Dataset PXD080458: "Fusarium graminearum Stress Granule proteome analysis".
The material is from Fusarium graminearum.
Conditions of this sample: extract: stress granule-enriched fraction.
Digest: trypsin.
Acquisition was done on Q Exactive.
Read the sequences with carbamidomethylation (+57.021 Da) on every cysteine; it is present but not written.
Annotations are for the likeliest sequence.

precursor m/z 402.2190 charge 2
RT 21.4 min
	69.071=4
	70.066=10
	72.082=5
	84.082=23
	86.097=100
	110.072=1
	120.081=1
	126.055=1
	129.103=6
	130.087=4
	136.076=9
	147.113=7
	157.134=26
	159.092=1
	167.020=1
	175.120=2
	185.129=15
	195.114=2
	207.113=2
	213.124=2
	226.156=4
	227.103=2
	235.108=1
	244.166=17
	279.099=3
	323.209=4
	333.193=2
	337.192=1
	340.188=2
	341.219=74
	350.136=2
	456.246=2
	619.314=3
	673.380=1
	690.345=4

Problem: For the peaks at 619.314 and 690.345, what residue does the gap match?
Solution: Difference 71.031, in line with alanine (A) (residue mass 71.037).

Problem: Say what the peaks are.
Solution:
m/z 147.113: y1
m/z 244.166: y2
m/z 341.219: y3
m/z 456.246: y4
m/z 619.314: y5
m/z 690.345: y6
m/z 185.129: b2
m/z 129.103: y1-H2O
m/z 130.087: y1-NH3
m/z 226.156: y2-H2O
m/z 323.209: y3-H2O
m/z 157.134: a2
m/z 195.114: internal PP
m/z 207.113: internal AY-CO
m/z 235.108: internal AY
m/z 279.099: internal YD
m/z 350.136: internal AYD
m/z 70.066: Imm-P
m/z 84.082: Imm-K-NH3
m/z 86.097: Imm-L/I
m/z 136.076: Imm-Y

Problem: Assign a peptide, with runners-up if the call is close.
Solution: IAYDPPK, probability 0.99

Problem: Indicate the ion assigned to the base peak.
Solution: The ion Imm-L/I accounts for m/z 86.097: the immonium ion of leucine or isoleucine.